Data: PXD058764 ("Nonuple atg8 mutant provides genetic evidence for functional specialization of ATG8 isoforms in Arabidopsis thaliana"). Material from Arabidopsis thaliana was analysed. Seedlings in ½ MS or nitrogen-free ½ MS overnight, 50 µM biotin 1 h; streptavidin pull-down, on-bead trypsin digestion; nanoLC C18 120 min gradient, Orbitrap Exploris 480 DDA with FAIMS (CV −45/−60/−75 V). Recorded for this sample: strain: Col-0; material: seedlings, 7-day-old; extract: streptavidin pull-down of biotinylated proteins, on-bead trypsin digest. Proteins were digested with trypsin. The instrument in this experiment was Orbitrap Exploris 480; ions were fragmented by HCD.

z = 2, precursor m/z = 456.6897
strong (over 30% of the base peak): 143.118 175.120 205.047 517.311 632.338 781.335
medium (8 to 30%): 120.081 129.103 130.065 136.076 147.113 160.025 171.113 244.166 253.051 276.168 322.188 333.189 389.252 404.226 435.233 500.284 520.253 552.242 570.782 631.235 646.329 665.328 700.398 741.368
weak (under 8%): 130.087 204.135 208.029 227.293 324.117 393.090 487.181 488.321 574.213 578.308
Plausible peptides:
  MC[Methylthio]DQLTR (99%)
Formula: C34H61N11O12S3
Theoretical neutral mass: 911.3663 Da
Cleavages seen: 6 of 6
Neutral mass: 911.365 Da
Interpreted peaks:
  175.120 y1
  276.168 y2
  389.252 y3
  517.311 y4
  632.338 y5
  781.335 y6
  500.284 y4-NH3
  253.051 a2
  393.090 C[Methylthio]DQ internal